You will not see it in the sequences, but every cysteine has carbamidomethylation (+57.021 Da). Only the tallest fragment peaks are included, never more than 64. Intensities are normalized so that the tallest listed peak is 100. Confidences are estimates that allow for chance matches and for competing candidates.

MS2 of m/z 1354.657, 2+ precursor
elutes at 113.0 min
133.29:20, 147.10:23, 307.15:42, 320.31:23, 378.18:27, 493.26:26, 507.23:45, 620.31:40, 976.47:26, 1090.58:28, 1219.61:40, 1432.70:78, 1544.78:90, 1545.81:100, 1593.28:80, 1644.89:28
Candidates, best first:
1. DGVSESQFSQVLNVELDQIIEACK - fairly high
Backbone bonds with an ion: 6 of 23
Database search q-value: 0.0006
Protein: AGO4A (AGO4A, K4AT92)
Protein positions: 727-750
Precursor neutral mass: 2707.299 Da
Order not fixed by the main ion series: D1-V11, L12-L16, D17-I19, C23-K24
Fragment assignments:
m/z 1544.78: y13
m/z 507.23: y4
m/z 307.15: y2
m/z 620.31: y5
m/z 378.18: y3
m/z 976.47: y8

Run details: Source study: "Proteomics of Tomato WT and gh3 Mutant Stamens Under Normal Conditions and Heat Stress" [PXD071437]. Sample from Solanum lycopersicum. Sample details: strain: Micro-Tom; material: stamens from 10 mm floral buds. Proteins were subjected to digestion with trypsin. The measurements were made on Q Exactive.